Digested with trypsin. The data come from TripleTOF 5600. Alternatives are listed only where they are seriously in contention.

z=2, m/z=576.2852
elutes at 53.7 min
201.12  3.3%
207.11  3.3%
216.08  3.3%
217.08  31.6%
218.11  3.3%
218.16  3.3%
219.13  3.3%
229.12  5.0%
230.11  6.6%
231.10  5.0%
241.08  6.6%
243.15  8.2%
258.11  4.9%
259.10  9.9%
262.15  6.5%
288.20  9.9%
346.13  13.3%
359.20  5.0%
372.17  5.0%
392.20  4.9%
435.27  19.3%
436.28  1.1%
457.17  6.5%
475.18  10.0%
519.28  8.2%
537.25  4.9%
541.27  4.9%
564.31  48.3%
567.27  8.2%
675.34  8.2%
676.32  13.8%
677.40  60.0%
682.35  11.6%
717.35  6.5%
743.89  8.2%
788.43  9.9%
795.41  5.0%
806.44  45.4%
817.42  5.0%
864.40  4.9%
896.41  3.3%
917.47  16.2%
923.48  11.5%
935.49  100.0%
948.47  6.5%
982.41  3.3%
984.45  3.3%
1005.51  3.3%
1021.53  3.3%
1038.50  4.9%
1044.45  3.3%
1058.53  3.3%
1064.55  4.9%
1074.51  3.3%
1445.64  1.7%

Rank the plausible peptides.
SEEEIEFLR
Confidence: 99%

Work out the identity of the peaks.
{"b2": 217.08, "y2": 288.20, "y3": 435.27, "y4": 564.31, "y5": 677.40, "y6-H2O": 788.43, "y6": 806.44, "y7-H2O": 917.47, "y7": 935.49}

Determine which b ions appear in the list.
b2.

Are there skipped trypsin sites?
Zero missed sites.